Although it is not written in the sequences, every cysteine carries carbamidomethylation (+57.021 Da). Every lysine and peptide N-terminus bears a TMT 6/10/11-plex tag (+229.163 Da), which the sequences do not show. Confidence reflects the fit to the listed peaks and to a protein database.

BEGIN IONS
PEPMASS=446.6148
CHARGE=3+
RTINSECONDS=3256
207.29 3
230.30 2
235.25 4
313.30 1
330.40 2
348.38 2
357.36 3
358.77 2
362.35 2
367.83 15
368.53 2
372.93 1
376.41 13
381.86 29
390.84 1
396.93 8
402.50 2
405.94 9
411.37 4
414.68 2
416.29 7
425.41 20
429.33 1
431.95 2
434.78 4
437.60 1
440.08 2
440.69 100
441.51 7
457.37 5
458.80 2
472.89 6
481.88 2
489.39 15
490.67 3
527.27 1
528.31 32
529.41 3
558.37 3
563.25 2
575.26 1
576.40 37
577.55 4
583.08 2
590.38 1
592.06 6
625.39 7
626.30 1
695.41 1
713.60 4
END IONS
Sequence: AGVAPHSLK, 0.99
PTMs: only the fixed ones
Formula: C55[13C]8H106N14[15N]2O15
Theoretical neutral mass: 1336.8233 Da
Intensity explained: 77%
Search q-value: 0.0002
Source protein: Narbonolide/10-deoxymethynolide synthase PikA1 (PAPYR_8948, A0ABQ8U9J5)
Precursor neutral mass: 1336.823 Da
Assigned peaks:
- 440.69: parent-H2O^3
- 576.40: y3
- 528.31: b4
- 381.86: b6^2
- 425.41: b7^2
- 489.39: y2
- 376.41: y1
- 405.94: y5^2
- 396.93: y5-H2O^2
- 416.29: b7-H2O^2
- 625.39: b5
- 457.37: b3
- 713.60: y4
- 577.55: y3 iso1
- 529.41: b4 iso1
- 558.37: y3-H2O
- 357.36: y4^2
- 626.30: b5 iso1

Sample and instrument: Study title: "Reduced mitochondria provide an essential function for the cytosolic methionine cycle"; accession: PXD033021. Derived from Paratrimastix pyriformis. The sample: material: cells; tmt channels: differential centrifugation subcellular fractions (LOPIT). Proteolytic enzyme: trypsin. For these measurements the instrument was Orbitrap Fusion and fragmentation was done by CID. Fragment tolerance: 0.5 m/z.